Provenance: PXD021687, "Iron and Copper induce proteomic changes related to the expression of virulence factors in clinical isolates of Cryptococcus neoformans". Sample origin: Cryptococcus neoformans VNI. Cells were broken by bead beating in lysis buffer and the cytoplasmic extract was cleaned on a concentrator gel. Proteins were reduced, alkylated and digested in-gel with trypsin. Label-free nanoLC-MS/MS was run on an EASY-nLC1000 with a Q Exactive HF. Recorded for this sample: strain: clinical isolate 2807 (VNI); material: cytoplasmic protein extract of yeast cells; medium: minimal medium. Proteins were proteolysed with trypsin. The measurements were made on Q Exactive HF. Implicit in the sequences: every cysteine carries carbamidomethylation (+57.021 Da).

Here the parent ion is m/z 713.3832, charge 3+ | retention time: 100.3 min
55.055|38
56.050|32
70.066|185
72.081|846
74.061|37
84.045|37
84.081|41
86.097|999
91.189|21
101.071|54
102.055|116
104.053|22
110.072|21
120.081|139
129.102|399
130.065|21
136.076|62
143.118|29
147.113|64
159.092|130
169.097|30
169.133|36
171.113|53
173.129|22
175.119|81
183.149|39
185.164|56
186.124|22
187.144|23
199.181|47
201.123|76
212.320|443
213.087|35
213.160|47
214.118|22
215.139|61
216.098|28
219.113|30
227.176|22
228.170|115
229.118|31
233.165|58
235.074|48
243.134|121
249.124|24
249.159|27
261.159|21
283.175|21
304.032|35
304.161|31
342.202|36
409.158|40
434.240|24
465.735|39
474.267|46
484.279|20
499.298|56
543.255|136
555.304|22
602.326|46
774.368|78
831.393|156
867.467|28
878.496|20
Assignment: VKPAWDGLVIEVGGDQGLER, 90%
Intensity explained: 63%; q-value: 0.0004; Protein: Metallo-beta-lactamase (CNAG_01669, J9VUD5); Protein positions: 452-471
Annotated peaks: y1 (175.12); y2 (304.16); y4 (474.27); y5 (602.33); y7 (774.37); y8 (831.39); y9++ (465.74); b2 (228.17); b8 (867.47); b8++ (434.24); internal-GL-CO (143.12); internal-PA (169.10); internal-GL (171.11); internal-LV-CO (185.16); internal-EV-CO (201.12); internal-LV (213.16); internal-VGG (214.12); internal-IE-CO (215.14); internal-EV (229.12); internal-IE (243.13); internal-VIE (342.20); Imm-P (70.07); Imm-V (72.08); Imm-E-H2O (84.05); Imm-K-NH3 (84.08); Imm-L/I (86.10); Imm-Q (101.07); Imm-E (102.06); Imm-W (159.09)